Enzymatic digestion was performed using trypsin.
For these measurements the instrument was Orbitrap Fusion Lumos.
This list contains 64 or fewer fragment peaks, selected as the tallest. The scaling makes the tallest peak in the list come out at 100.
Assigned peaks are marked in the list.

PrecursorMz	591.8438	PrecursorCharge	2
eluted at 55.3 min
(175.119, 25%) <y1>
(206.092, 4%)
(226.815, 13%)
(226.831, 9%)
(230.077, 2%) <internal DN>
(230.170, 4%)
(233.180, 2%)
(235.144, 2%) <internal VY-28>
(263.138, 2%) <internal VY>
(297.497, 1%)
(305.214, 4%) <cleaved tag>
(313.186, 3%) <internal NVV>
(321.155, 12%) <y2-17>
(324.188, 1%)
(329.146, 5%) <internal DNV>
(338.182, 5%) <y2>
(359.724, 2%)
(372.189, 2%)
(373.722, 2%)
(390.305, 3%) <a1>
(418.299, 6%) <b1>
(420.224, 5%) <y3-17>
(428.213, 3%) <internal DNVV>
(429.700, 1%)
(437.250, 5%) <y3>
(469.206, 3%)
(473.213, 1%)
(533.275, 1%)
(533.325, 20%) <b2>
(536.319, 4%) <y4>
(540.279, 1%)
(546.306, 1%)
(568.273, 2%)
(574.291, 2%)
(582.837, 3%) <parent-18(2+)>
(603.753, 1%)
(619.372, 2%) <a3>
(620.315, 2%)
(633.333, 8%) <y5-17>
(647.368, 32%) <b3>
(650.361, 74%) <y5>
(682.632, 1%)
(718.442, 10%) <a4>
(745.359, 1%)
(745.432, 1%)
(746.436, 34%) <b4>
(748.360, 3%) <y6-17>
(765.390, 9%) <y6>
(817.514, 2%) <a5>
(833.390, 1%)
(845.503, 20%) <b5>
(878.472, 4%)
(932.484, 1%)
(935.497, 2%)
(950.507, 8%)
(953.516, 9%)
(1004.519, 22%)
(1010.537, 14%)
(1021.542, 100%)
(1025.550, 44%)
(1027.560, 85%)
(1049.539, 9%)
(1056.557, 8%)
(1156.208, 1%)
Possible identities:
1. (+304.21)-LDNVVYR | 0.99
Modifications: a TMTpro tag on the N-terminus
Error: +0.1 ppm
Matched intensity: 45%
Bond coverage: 6 of 6
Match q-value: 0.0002
Precursor neutral mass: 1181.673 Da
Residues the ladder does not order: none